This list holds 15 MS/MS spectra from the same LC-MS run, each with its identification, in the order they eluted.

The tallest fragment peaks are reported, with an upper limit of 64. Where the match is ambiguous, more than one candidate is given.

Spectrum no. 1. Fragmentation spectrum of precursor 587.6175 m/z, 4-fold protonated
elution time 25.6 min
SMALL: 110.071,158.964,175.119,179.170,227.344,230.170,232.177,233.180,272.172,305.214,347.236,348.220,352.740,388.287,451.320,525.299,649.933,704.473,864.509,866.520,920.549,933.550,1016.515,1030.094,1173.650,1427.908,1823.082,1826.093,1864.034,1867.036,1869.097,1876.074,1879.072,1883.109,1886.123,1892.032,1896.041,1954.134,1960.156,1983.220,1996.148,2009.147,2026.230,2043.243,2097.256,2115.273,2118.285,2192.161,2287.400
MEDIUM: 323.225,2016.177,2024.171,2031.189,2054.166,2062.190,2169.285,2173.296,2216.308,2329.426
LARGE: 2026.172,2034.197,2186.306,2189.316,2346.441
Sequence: [TMTpro]-K[TMTpro]K[TMTpro]EESEK[TMTpro]PR
Est. probability: 0.90
Modifications: a TMTpro tag on the N-terminus, a TMTpro tag on K1, a TMTpro tag on K2 and a TMTpro tag on K7
Precursor mass error: +1.4 ppm
From protein: RCG35120, isoform CRA_b (rCG_35120, A6HIG3)
Explained peaks: y1 at 175.119; y2 at 272.172; y3 at 704.473; y3^2 at 352.740; y5 at 920.549; y6^2 at 525.299; b3^2 at 649.933; b4 at 1427.908; tag ion at 305.214

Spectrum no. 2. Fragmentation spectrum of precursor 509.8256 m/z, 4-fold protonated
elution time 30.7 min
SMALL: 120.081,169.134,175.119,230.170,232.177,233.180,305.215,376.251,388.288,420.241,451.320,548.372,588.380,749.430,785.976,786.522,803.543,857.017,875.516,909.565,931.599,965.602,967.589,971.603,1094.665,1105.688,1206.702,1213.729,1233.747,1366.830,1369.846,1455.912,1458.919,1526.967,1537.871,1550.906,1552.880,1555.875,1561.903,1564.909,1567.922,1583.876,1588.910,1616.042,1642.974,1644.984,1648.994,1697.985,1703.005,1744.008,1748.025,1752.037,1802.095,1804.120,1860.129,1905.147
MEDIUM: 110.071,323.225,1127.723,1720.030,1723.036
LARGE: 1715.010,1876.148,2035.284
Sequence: [TMTpro]-DGK[TMTpro]PVQPVK[TMTpro]R
Est. probability: 0.90
Modifications: a TMTpro tag on the N-terminus, a TMTpro tag on K3 and a TMTpro tag on K9
Precursor mass error: +0.4 ppm
From protein: Zinc finger matrin-type protein 2 (Zmat2, A6J341)
Explained peaks: y1 at 175.119; y4 at 803.543; y5 at 931.599; y7 at 1127.723; b1 at 420.241; b3 at 909.565; b5 at 1105.688; b6 at 1233.747; y4-NH3 at 786.522; tag ion at 305.215

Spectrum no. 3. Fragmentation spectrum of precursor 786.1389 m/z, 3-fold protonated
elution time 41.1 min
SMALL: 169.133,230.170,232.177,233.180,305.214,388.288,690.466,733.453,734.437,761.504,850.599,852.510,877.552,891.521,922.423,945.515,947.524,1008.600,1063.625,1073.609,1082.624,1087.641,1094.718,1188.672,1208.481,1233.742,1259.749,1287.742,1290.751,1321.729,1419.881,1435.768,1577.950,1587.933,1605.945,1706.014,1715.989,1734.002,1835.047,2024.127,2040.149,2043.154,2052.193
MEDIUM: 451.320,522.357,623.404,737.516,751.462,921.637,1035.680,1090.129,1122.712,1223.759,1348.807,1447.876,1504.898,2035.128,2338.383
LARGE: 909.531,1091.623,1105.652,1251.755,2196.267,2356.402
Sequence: [TMTpro]-K[TMTpro]LANSEPVGTQTAK[TMTpro]
Est. probability: 0.99
Modifications: a TMTpro tag on the N-terminus, a TMTpro tag on K1 and a TMTpro tag on K14
Precursor mass error: +0.2 ppm
From protein: Microtubule-actin cross-linking factor 1 (Macf1, D3ZHV2)
Explained peaks: y1 at 451.320; y2 at 522.357; y3 at 623.404; y4 at 751.462; y5 at 852.510; y6 at 909.531; y7 at 1008.600; y8 at 1105.652; y10 at 1321.729; y11 at 1435.768; b1 at 737.516; b2 at 850.599; b3 at 921.637; b4 at 1035.680; b5 at 1122.712; b6 at 1251.755; b7 at 1348.807; b8 at 1447.876; b9 at 1504.898; b10 at 1605.945; b11 at 1734.002; b12 at 1835.047; y4-H2O at 733.453; y4-NH3 at 734.437; y6-H2O at 891.521; y8-H2O at 1087.641; b6-H2O at 1233.742; b10-H2O at 1587.933; b11-H2O at 1715.989; a5 at 1094.718; a6 at 1223.759; a8 at 1419.881; a10 at 1577.950; a11 at 1706.014; precursor at 2356.402; tag ion at 305.214

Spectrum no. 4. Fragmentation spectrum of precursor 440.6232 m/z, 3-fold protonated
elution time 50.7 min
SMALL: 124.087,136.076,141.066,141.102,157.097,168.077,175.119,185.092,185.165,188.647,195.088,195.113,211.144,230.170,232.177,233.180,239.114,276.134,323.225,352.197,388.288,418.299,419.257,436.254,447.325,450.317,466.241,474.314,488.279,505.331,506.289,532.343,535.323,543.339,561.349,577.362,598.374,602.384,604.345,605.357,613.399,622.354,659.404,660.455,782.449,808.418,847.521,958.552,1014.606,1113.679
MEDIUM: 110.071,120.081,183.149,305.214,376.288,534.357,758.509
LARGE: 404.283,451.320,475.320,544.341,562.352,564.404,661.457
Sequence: [TMTpro]-VASPPIK[TMTpro]
Est. probability: 0.99
Modifications: a TMTpro tag on the N-terminus and a TMTpro tag on K7
Precursor mass error: +0.6 ppm
From protein: Amidophosphoribosyltransferase (Ppat, P35433)
Explained peaks: y1 at 451.320; y2 at 564.404; y3 at 661.457; y4 at 758.509; b1 at 404.283; b2 at 475.320; b3 at 562.352; b4 at 659.404; b3-H2O at 544.341; a1 at 376.288; a2 at 447.325; a3 at 534.357; internal SP-CO at 157.097; internal PI-CO at 183.149; internal SP at 185.092; internal PP at 195.113; internal PI at 211.144; tag ion at 305.214

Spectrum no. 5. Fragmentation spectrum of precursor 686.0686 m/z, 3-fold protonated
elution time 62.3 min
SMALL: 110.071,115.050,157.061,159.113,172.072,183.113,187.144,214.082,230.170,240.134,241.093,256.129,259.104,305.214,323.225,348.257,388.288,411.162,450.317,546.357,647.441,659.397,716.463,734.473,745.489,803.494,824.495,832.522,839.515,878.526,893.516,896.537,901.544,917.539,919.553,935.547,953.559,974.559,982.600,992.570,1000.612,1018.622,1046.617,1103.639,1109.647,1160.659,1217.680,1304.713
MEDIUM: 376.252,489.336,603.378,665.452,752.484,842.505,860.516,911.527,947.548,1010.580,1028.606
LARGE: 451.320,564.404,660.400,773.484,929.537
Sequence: [TMTpro]-AIGGGLSSVGGGSSTIK[TMTpro]
Est. probability: 0.99
Modifications: a TMTpro tag on the N-terminus and a TMTpro tag on K17
Precursor mass error: +0.9 ppm
From protein: Keratin, type II cytoskeletal 6A (KRT6A, P02538)
Explained peaks: y1 at 451.320; y2 at 564.404; y3 at 665.452; y4 at 752.484; y5 at 839.515; y6 at 896.537; y7 at 953.559; y8 at 1010.580; y9 at 1109.647; b1 at 376.252; b2 at 489.336; b3 at 546.357; b4 at 603.378; b5 at 660.400; b6 at 773.484; b7 at 860.516; b8 at 947.548; b9 at 1046.617; b10 at 1103.639; b11 at 1160.659; b12 at 1217.680; b13 at 1304.713; y3-H2O at 647.441; y4-H2O at 734.473; y6-H2O at 878.526; y7-H2O at 935.547; y8-H2O at 992.570; b7-H2O at 842.505; b8-H2O at 929.537; b9-H2O at 1028.606; a1 at 348.257; a6 at 745.489; a7 at 832.522; a8 at 919.553; a9 at 1018.622; internal GG at 115.050; internal GGG at 172.072; internal GGGS at 259.104; tag ion at 305.214

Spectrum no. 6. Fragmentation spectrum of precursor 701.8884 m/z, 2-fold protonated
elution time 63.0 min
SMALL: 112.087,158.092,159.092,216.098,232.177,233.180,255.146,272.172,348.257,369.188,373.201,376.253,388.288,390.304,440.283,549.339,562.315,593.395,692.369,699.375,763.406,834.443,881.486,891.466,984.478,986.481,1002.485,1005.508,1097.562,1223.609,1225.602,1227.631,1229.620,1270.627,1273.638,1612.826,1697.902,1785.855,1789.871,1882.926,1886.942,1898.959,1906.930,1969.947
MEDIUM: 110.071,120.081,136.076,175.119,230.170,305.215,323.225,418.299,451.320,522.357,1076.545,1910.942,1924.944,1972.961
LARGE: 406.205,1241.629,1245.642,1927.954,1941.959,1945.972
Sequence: [TMTpro]-LC[Carbamidomethyl]SYSSIIR
Est. probability: 0.90
Modifications: a TMTpro tag on the N-terminus and carbamidomethylation on C2
Precursor mass error: +0.8 ppm
From protein: 25-hydroxycholesterol 7-alpha-hydroxylase (Cyp7b1, Q63688)
Explained peaks: y1 at 175.119; b1 at 418.299; b6 at 1002.485; y1-NH3 at 158.092; b6-H2O at 984.478; b7-H2O at 1097.562; a1 at 390.304; imm R-NH3 at 112.087; imm Y at 136.076; tag ion at 305.215

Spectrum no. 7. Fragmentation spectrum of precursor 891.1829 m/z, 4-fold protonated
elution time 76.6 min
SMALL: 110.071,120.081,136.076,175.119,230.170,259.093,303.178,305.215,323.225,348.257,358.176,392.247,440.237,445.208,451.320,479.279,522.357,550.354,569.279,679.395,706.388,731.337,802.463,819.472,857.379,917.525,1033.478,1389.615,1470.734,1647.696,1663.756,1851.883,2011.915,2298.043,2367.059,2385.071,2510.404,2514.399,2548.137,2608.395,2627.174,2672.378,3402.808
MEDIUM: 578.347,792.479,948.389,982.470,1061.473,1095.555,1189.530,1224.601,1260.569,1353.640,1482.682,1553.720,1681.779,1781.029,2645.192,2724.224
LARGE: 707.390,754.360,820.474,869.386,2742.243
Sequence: [TMTpro]-SSVELPPYSGTQC[Carbamidomethyl]GIQAEEELLDGQEHQR
Est. probability: 0.99
Modifications: a TMTpro tag on the N-terminus and carbamidomethylation on C13
Precursor mass error: +0.3 ppm
From protein: Ubiquitin carboxyl-terminal hydrolase 10 (Usp10, Q3KR59)
Explained peaks: y1 at 175.119; y2 at 303.178; y3 at 440.237; y4 at 569.279; y6 at 754.360; y7 at 869.386; y8 at 982.470; y9 at 1095.555; y10 at 1224.601; y11 at 1353.640; y12 at 1482.682; y13 at 1553.720; y14 at 1681.779; y16 at 1851.883; y17 at 2011.915; y20 at 2298.043; y21 at 2385.071; y22 at 2548.137; y23 at 2645.192; y24 at 2742.243; b1 at 392.247; b2 at 479.279; b3 at 578.347; b4 at 707.390; b5 at 820.474; b6 at 917.525; y14-H2O at 1663.756; y21-H2O at 2367.059; y23-H2O at 2627.174; y24-H2O at 2724.224; b5-H2O at 802.463; a3 at 550.354; a4 at 679.395; a5 at 792.479; internal EE at 259.093; internal PPY at 358.176; internal PPYS at 445.208; imm H at 110.071; imm Y at 136.076; tag ion at 305.215

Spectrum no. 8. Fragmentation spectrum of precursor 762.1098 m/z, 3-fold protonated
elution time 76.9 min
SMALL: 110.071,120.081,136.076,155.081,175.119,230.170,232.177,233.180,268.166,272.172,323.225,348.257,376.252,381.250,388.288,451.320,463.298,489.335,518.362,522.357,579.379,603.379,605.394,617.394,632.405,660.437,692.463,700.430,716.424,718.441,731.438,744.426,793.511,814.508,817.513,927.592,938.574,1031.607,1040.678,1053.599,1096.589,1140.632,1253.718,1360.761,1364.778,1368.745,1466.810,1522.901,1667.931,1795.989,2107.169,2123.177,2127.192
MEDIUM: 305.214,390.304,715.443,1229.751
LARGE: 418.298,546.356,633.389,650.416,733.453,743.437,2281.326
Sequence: [TMTpro]-AIQTVVDLSDAYK[TMTpro]PR
Est. probability: 0.90
Modifications: a TMTpro tag on the N-terminus and a TMTpro tag on K13
Precursor mass error: -0.4 ppm
From protein: Coiled-coil domain-containing protein 93 (Ccdc93, Q5BJT7)
Explained peaks: y1 at 175.119; y2 at 272.172; y5 at 938.574; y6 at 1053.599; y7 at 1140.632; y8 at 1253.718; y9 at 1368.745; y12 at 1667.931; y13 at 1795.989; b1 at 376.252; b2 at 489.335; b3 at 617.394; b4 at 718.441; b5 at 817.513; b7 at 1031.607; b4-H2O at 700.430; a1 at 348.257; imm Y at 136.076; tag ion at 305.214

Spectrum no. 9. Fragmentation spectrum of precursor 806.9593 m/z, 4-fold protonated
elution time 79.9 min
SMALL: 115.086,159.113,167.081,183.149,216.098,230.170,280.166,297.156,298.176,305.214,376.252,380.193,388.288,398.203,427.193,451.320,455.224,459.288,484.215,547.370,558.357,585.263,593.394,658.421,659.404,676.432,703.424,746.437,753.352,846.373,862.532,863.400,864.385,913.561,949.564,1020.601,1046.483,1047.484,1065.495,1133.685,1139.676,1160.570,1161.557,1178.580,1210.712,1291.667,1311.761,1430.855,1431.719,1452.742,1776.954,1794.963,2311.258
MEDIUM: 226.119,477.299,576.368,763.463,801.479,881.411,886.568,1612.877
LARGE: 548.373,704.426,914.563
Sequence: [TMTpro]-ATVQPLPQATGPSNQPSLLASVSQPK[TMTpro]
Est. probability: 0.99
Modifications: a TMTpro tag on the N-terminus and a TMTpro tag on K26
Precursor mass error: +0.6 ppm
Explained peaks: y1 at 451.320; y2 at 548.373; y3 at 676.432; y4 at 763.463; y5 at 862.532; y6 at 949.564; y7 at 1020.601; y8 at 1133.685; y11 at 1430.855; y20 at 2311.258; b1 at 376.252; b2 at 477.299; b3 at 576.368; b4 at 704.426; b5 at 801.479; b6 at 914.563; b8 at 1139.676; b9 at 1210.712; b10 at 1311.761; b15 at 1794.963; y3-H2O at 658.421; y3-NH3 at 659.404; y4-NH3 at 746.437; b2-H2O at 459.288; b3-H2O at 558.357; b15-H2O at 1776.954; a6 at 886.568; internal SQ at 216.098; internal QP at 226.119; internal PSL-H2O at 280.166; internal PQA at 297.156; internal PSL at 298.176; internal PQAT at 398.203; internal PSNQ at 427.193; internal PQATG at 455.224; tag ion at 305.214

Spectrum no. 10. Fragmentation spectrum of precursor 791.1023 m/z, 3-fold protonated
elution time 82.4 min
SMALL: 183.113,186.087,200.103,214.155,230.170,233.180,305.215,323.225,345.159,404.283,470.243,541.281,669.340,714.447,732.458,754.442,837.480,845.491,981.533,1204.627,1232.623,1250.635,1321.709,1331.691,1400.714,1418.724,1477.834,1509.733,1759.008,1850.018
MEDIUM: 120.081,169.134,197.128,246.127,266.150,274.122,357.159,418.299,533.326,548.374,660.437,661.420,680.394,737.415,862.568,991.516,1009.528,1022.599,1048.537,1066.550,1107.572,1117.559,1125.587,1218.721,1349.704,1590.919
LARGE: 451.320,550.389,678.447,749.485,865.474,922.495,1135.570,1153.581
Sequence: [TMTpro]-LDFGQGSGSPVC[Carbamidomethyl]LAQVK[TMTpro]
Est. probability: 0.99
Modifications: a TMTpro tag on the N-terminus, carbamidomethylation on C12 and a TMTpro tag on K17
Precursor mass error: -0.5 ppm
From protein: Protein bassoon (Bsn, O88778)
Explained peaks: y1 at 451.320; y2 at 550.389; y3 at 678.447; y4 at 749.485; y5 at 862.568; y6 at 1022.599; y8 at 1218.721; b1 at 418.299; b2 at 533.326; b3 at 680.394; b4 at 737.415; b5 at 865.474; b6 at 922.495; b7 at 1009.528; b8 at 1066.550; b9 at 1153.581; b10 at 1250.635; b11 at 1349.704; b12 at 1509.733; y3-H2O at 660.437; y3-NH3 at 661.420; y4-NH3 at 732.458; b7-H2O at 991.516; b8-H2O at 1048.537; b9-H2O at 1135.570; b10-H2O at 1232.623; b11-H2O at 1331.691; a5 at 837.480; a7 at 981.533; a9 at 1125.587; a11 at 1321.709; internal PV-CO at 169.134; internal GQ at 186.087; internal PV at 197.128; internal AQ at 200.103; internal C[Carbamidomethyl]L-CO at 246.127; internal C[Carbamidomethyl]L at 274.122; internal C[Carbamidomethyl]LA at 345.159; internal PVC[Carbamidomethyl] at 357.159; internal PVC[Carbamidomethyl]L at 470.243; internal PVC[Carbamidomethyl]LA at 541.281; internal PVC[Carbamidomethyl]LAQ at 669.340; imm F at 120.081; tag ion at 305.215

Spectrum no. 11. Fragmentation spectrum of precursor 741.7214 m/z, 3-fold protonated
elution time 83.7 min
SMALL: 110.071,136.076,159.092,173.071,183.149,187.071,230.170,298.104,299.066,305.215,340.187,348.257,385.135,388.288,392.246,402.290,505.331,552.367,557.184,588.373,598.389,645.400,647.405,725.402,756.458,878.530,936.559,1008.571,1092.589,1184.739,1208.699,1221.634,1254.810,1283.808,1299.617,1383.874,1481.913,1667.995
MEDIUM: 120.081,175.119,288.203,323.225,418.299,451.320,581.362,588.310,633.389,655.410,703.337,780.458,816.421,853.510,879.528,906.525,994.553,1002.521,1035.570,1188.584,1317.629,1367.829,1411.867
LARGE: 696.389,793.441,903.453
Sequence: [TMTpro]-LYDPIEGEVSIDGQDIR
Est. probability: 0.99
Modifications: a TMTpro tag on the N-terminus
Precursor mass error: +1.5 ppm
Explained peaks: y1 at 175.119; y2 at 288.203; y5 at 588.310; y6 at 703.337; y7 at 816.421; y8 at 903.453; y9 at 1002.521; y11 at 1188.584; y12 at 1317.629; b1 at 418.299; b2 at 581.362; b3 at 696.389; b4 at 793.441; b5 at 906.525; b6 at 1035.570; b7 at 1092.589; b8 at 1221.634; y12-H2O at 1299.617; a5 at 878.530; internal EG at 187.071; internal PIE at 340.187; imm Y at 136.076; tag ion at 305.215

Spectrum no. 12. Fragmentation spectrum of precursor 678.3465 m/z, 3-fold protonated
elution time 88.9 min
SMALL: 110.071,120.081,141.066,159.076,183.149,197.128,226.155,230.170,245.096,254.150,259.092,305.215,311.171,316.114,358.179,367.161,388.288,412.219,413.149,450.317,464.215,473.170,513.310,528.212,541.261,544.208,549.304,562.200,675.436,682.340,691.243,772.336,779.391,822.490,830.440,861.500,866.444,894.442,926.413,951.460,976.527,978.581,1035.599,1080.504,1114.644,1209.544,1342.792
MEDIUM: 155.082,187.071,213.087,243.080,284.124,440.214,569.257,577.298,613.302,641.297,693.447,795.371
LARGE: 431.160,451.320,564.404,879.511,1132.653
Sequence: [Acetyl]-SMPDAM[Oxidation]PLPGVGEELK[TMTpro]
Est. probability: 0.99
Modifications: acetylation on the N-terminus, oxidation on M6 and a TMTpro tag on K16
Precursor mass error: -0.2 ppm
From protein: Adenosylhomocysteinase-like 1 (Ahcyl1, A0A8L2UQN5)
Explained peaks: y1 at 451.320; y2 at 564.404; y3 at 693.447; y4 at 822.490; y5 at 879.511; y6 at 978.581; y7 at 1035.599; y8 at 1132.653; y10 at 1342.792; b4 at 473.170; b5 at 544.208; b6 at 691.243; y3-H2O at 675.436; y5-H2O at 861.500; y8-H2O at 1114.644; b2-H2O at 243.080; internal PG at 155.082; internal DA-CO at 159.076; internal DA at 187.071; internal PD at 213.087; internal M[Oxidation]P at 245.096; internal PGV at 254.150; internal EE at 259.092; internal PDA at 284.124; internal PGVG at 311.171; internal GEE at 316.114; internal M[Oxidation]PL at 358.179; internal PDAM[Oxidation] at 431.160; internal PGVGE at 440.214; internal PDAM[Oxidation]P at 528.212; internal PGVGEE at 569.257; internal PDAM[Oxidation]PL at 641.297; tag ion at 305.215

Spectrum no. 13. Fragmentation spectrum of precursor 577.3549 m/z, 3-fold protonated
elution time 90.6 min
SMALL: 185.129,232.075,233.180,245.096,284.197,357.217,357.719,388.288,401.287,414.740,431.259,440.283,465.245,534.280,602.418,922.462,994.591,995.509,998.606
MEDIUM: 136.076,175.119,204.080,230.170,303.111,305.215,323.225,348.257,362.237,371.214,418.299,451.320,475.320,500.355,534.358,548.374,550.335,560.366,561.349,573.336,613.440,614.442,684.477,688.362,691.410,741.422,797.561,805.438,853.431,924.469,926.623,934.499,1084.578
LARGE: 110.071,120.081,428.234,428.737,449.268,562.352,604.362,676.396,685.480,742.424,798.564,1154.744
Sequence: [TMTpro]-GSLNEQIALVLIR
Est. probability: 0.99
Modifications: a TMTpro tag on the N-terminus
Precursor mass error: +0.4 ppm
Explained peaks: y1 at 175.119; y3 at 401.287; y4 at 500.355; y5 at 613.440; y6 at 684.477; y7 at 797.561; b1 at 362.237; b2 at 449.268; b3 at 562.352; b4 at 676.396; b5 at 805.438; b2-H2O at 431.259; a3 at 534.358; internal ALV at 284.197; tag ion at 305.215

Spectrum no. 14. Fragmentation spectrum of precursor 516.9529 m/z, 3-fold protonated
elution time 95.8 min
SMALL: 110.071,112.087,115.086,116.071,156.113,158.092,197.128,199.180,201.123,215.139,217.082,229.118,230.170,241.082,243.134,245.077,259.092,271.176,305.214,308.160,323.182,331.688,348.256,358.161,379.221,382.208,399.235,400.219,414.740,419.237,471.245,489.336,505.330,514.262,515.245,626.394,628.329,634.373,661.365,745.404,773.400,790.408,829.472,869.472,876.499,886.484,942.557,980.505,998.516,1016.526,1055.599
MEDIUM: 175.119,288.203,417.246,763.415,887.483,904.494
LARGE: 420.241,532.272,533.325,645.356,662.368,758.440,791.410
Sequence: [TMTpro]-DIEEIIDELR
Est. probability: 0.99
Modifications: a TMTpro tag on the N-terminus
Precursor mass error: +0.1 ppm
From protein: NADH dehydrogenase [ubiquinone] flavoprotein 2, mitochondrial (Ndufv2, P19234)
Explained peaks: y1 at 175.119; y2 at 288.203; y3 at 417.246; y4 at 532.272; y5 at 645.356; y5^2 at 323.182; y6 at 758.440; y7 at 887.483; y8 at 1016.526; b1 at 420.241; b2 at 533.325; b3 at 662.368; b4 at 791.410; b5 at 904.494; y1-NH3 at 158.092; y2-NH3 at 271.176; y3-H2O at 399.235; y3-NH3 at 400.219; y4-H2O at 514.262; y4-NH3 at 515.245; y5-NH3 at 628.329; y7-H2O at 869.472; y8-H2O at 998.516; b4-H2O at 773.400; b5-H2O at 886.484; a2 at 505.330; a3 at 634.373; a4 at 763.415; a5 at 876.499; internal ID-CO at 201.123; internal IE-CO at 215.139; internal DE-CO at 217.082; internal ID at 229.118; internal EE-H2O at 241.082; internal IE at 243.134; internal DE at 245.077; internal EE at 259.092; internal IDE at 358.161; internal EIID at 471.245; imm R-NH3 at 112.087; tag ion at 305.214

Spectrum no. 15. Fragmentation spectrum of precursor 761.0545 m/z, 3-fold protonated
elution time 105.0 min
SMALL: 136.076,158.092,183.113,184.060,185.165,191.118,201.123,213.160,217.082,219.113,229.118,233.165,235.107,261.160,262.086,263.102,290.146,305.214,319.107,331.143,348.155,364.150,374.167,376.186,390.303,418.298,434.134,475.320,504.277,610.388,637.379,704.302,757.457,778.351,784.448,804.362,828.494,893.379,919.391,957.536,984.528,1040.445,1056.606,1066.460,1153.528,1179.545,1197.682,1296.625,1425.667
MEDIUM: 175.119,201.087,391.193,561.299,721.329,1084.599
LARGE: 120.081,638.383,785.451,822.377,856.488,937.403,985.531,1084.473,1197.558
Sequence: [TMTpro]-LGYFAEVLFDTC[Carbamidomethyl]GITDR
Est. probability: 0.99
Modifications: a TMTpro tag on the N-terminus and carbamidomethylation on C12
Precursor mass error: -0.2 ppm
From protein: Contactin-associated protein 1 (Cntnap1, P97846)
Explained peaks: y1 at 175.119; y2 at 290.146; y3 at 391.193; y4 at 504.277; y5 at 561.299; y6 at 721.329; y7 at 822.377; y8 at 937.403; y9 at 1084.473; y10 at 1197.558; y11 at 1296.625; y12 at 1425.667; b1 at 418.298; b2 at 475.320; b3 at 638.383; b4 at 785.451; b5 at 856.488; b6 at 985.531; b7 at 1084.599; b8 at 1197.682; y1-NH3 at 158.092; y3-NH3 at 374.167; y6-NH3 at 704.302; y7-H2O at 804.362; y8-H2O at 919.391; y9-H2O at 1066.460; y10-H2O at 1179.545; a1 at 390.303; a3 at 610.388; a4 at 757.457; a5 at 828.494; a6 at 957.536; a7 at 1056.606; internal VL-CO at 185.165; internal FA-CO at 191.118; internal AE at 201.087; internal EV-CO at 201.123; internal VL at 213.160; internal DT at 217.082; internal FA at 219.113; internal EV at 229.118; internal LF-CO at 233.165; internal FD-CO at 235.107; internal LF at 261.160; internal TC[Carbamidomethyl] at 262.086; internal FD at 263.102; internal TC[Carbamidomethyl]G at 319.107; internal C[Carbamidomethyl]GI at 331.143; internal FAE at 348.155; internal FDT at 364.150; internal LFD at 376.186; internal DTC[Carbamidomethyl]G at 434.134; imm F at 120.081; imm Y at 136.076; tag ion at 305.214

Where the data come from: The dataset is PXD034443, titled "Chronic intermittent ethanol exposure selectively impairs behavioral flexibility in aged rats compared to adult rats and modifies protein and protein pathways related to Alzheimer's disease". Organism(s): Rattus norvegicus. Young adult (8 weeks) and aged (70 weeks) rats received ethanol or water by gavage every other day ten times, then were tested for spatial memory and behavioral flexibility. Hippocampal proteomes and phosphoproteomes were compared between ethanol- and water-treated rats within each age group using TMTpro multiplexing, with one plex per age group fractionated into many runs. Recorded for this sample: material: hippocampus; time: aged (70 weeks old at start); tmt mix: ethanol gavage and water gavage rats; fraction: 12. Cleavage enzyme: trypsin. Instrument for these spectra: Q Exactive HF.